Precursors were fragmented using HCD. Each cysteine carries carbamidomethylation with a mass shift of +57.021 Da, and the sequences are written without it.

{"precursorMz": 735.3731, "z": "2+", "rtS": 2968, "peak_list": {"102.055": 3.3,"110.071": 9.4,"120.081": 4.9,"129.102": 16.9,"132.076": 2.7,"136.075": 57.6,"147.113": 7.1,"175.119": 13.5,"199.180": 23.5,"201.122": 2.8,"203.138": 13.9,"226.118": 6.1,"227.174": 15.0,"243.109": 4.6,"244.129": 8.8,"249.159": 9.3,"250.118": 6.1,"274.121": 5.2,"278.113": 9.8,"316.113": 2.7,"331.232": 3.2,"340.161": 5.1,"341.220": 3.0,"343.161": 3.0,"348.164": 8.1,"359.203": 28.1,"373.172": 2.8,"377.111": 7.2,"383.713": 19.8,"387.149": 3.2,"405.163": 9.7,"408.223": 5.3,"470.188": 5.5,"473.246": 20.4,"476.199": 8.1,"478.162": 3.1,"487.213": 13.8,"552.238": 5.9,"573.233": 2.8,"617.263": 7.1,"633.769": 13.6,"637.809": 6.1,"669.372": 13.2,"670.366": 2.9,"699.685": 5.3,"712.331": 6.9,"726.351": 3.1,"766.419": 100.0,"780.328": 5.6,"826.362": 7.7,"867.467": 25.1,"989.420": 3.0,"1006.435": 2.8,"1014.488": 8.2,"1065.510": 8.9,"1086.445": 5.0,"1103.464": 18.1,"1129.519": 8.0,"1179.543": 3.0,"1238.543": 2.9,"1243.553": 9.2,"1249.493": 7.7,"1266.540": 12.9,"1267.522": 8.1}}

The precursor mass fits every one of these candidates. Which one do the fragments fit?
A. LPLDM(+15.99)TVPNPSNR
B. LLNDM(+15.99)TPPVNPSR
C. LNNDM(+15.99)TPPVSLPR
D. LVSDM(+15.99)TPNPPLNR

B
Matched b and y ions by option: 2 for A, 12 for B, 1 for C and 1 for D.

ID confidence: very high, 99%
Assignments:
766.419: y7
359.203: y3
867.467: y8
199.180: a2
473.246: y4
383.713: y7 2+
227.174: b2
175.119: y1
669.372: y6
1243.553: y11
1014.488: y9
1129.519: y10
377.111: internal NDM(+15.99)
408.223: internal PPVN
478.162: internal NDM(+15.99)T
341.220: b3
343.161: internal LND